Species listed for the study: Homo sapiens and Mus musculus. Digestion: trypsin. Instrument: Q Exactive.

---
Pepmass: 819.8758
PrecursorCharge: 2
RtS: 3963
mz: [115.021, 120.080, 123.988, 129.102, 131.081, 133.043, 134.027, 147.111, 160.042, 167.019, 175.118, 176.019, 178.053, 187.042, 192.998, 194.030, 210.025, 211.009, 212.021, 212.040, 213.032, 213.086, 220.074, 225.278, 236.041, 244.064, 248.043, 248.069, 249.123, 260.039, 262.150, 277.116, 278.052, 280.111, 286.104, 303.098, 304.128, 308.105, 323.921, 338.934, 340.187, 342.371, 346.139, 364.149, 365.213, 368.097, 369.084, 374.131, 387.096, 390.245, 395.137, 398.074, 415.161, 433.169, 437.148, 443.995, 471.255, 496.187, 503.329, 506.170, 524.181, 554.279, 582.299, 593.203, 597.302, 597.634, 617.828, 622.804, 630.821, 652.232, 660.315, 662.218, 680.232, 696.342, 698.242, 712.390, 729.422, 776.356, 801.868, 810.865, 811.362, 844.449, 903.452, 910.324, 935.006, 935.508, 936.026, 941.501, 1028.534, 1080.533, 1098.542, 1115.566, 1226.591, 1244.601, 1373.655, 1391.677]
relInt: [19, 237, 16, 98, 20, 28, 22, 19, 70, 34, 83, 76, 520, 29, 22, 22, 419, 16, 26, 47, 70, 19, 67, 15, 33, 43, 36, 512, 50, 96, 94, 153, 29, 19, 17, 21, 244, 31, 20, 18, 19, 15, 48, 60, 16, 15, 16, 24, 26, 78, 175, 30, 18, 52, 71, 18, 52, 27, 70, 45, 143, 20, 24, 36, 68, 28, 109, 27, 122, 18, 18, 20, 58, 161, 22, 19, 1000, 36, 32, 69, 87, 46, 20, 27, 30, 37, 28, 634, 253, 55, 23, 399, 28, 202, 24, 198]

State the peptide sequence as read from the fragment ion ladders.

For the precursor at m/z 819.8758 in charge state 2+, the neutral mass is 1637.737 Da.

Starting from water plus a proton (19.018), the y series reads from the C-terminus:
y1 175.118: +156.100 = R
y2 262.150: +87.032 = S
y3 390.245: +128.095 = K
y4 503.329: +113.084 = L/I
y6 729.422: +226.093 = a gap (could be E + P, in either order)
y7 844.449: +115.027 = D
y8 941.501: +97.052 = P
y9 1028.534: +87.033 = S
y10 1115.566: +87.032 = S
y11 1244.601: +129.035 = E
y12 1391.677: +147.076 = F
MH+ - last y ion: 247.07 = a gap (could be C(+57.02) + S, in either order)

b ladder, starting at 1.007 for a proton, read from the N-terminus:
b2 248.069: +247.062 = a gap (could be C(+57.02) + S, in either order)
b3 395.137: +147.068 = F
b4 524.181: +129.044 = E
b6 698.242: +174.061 = tentatively S + S
b8 910.324: +212.082 = a gap (could be D + P, in either order)

Result: {247.062}FESSPD{226.093}LKSR, incomplete where a mass is shown. I and L are not distinguished.

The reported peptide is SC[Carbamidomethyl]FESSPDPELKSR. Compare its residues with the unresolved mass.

Gap 247.062 -> SC[Carbamidomethyl] (247.063)
Gap 226.093 -> PE (226.095)
Its calculated mass is 1637.736 Da, and the precursor gives 1637.737.

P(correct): 99%
Fragment annotation: {"immonium F": 120.080, "immonium C(cam)": 133.043, "y1": 175.118, "int. PD": 213.086, "a2": 220.074, "b2": 248.069, "int. FE-CO": 249.123, "y2": 262.150, "int. FE": 277.116, "int. C[Carbamidomethyl]F-CO": 280.111, "int. C[Carbamidomethyl]F": 308.105, "int. PEL": 340.187, "int. FES-H2O": 346.139, "int. FES": 364.149, "y3": 390.245, "b3": 395.137, "int. C[Carbamidomethyl]FE": 437.148, "y8++": 471.255, "a4": 496.187, "y4": 503.329, "b4-H2O": 506.170, "b4": 524.181, "b5-H2O": 593.203, "y11++": 622.804, "b6-H2O": 680.232, "y12++": 696.342, "b6": 698.242, "y6-NH3": 712.390, "y6": 729.422, "y13++": 776.356, "parent-H2O++": 810.865, "parent-NH3++": 811.362, "y7": 844.449, "b8": 910.324, "y8": 941.501, "y9": 1028.534, "y10-NH3": 1098.542, "y10": 1115.566, "y11-H2O": 1226.591, "y11": 1244.601, "y12-H2O": 1373.655, "y12": 1391.677}